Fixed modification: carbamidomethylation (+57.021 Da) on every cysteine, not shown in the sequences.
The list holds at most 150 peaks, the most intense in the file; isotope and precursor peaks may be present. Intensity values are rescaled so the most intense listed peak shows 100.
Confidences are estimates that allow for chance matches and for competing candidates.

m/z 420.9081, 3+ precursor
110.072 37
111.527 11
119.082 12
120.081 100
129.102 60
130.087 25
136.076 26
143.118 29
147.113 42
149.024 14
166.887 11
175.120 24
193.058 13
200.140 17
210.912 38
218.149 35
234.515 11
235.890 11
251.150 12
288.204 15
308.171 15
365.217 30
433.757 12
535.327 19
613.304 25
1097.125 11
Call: LHGAYAIAVFAK (99%)
Elemental formula: C61H93N15O14
Theoretical neutral mass: 1259.7026 Da
Share of listed intensity explained: 68%
Bond coverage: 7 of 11
Species: Cupriavidus necator
Precursor neutral mass: 1259.702 Da
Order taken from the database: L1-H2, A4-A6, A8-V9
Explained peaks: [(110.07, "Imm-H"), (120.08, "Imm-F"), (129.10, "y1-H2O"), (130.09, "y1-NH3"), (136.08, "Imm-Y"), (147.11, "y1"), (200.14, "y2-H2O"), (218.15, "y2"), (251.15, "b2"), (308.17, "b3"), (365.22, "y3"), (535.33, "y5"), (613.30, "b6")]

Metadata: The biological material was derived from Cupriavidus necator H16. The sample: strain: Re2058/pCB113 (derived from H16); material: promoter pull-down eluate from crude protein extract; medium: mineral salts medium with canola oil and urea; treatment: promoter DNA pull-down. The proteins were cleaved with trypsin. Measurements were performed with Q Exactive HF as the instrument. The software merged each recognised isotope cluster into one peak at charge 1.